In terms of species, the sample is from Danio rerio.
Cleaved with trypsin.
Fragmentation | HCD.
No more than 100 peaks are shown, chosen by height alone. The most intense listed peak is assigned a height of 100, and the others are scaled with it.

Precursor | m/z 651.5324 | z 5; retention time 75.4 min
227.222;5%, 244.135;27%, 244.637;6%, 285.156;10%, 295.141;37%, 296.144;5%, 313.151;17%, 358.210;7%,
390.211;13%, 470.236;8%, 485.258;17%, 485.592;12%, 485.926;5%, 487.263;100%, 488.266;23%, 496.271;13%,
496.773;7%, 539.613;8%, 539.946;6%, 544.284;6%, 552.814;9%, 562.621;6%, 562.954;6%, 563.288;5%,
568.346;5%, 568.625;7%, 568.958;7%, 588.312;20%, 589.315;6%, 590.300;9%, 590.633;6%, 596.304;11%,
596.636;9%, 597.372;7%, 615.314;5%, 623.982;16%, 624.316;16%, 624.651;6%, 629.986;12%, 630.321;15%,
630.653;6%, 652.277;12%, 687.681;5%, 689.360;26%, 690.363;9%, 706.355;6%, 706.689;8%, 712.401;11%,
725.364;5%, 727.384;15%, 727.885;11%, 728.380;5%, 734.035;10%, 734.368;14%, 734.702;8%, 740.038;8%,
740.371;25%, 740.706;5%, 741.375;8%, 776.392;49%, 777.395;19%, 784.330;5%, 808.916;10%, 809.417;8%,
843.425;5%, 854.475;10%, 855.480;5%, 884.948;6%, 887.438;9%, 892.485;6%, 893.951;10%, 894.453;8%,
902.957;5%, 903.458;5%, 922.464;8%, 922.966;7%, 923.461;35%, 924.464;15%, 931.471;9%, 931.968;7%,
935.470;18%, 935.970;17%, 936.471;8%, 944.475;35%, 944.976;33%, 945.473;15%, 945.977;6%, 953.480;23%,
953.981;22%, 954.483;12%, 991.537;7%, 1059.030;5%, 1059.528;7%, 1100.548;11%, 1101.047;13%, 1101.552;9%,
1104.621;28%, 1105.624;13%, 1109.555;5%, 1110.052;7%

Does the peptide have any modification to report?
Yes. Present: deamidation on N5.

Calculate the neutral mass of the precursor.
3252.626 Da, found by subtracting 1.00728 from the m/z and multiplying the difference by 5.

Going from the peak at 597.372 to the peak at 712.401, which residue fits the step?
For a gap of 115.029, the match is aspartate (D), with residue mass 115.027.

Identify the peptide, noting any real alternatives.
{"RVILN(deam)DAAHLPHDYSTTPGGTLFSTTPGGTR": "good"}

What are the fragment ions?
487.263	y5
776.392	y8
944.475	b17-H2O 2+
923.461	y9
944.976	b17-H2O 2+ iso1
1104.621	b10
244.135	y5 2+
689.360	y7
953.480	b17 2+
488.266	y5 iso1
953.981	b17 2+ iso1
588.312	y6
777.395	y8 iso1
313.151	int. TPGG
485.258	b13 3+
924.464	y9 iso1
727.384	b13 2+
945.473	b17-H2O 2+ iso2
1105.624	b10 iso1
1101.047	b21-H2O 2+ iso1
390.211	y4
496.271	b9 2+
954.483	b17 2+ iso2
485.592	b13 3+ iso1
1100.548	b21-H2O 2+
727.885	b13 2+ iso1
712.401	b6
893.951	b16-H2O 2+
854.475	b8
808.916	b14 2+
690.363	y7 iso1
1101.552	b21-H2O 2+ iso2
552.814	b10 2+
894.453	b16-H2O 2+ iso1
470.236	y5-NH3
740.038	b21 3+
809.417	b14 2+ iso1
539.613	b14 3+
706.689	b20 3+ iso1
597.372	b5
991.537	b9
568.625	b15 3+
496.773	b9 2+ iso1
568.958	b15 3+ iso1
1059.528	b20 2+ iso1
1110.052	b21 2+ iso1
244.637	y5 2+ iso1
589.315	y6 iso1
706.355	b20 3+
539.946	b14 3+ iso1
945.977	b17-H2O 2+ iso3
1109.555	b21 2+
843.425	b15-H2O 2+
1059.030	b20 2+
902.957	b16 2+
903.458	b16 2+ iso1
485.926	b13 3+ iso2
855.480	b8 iso1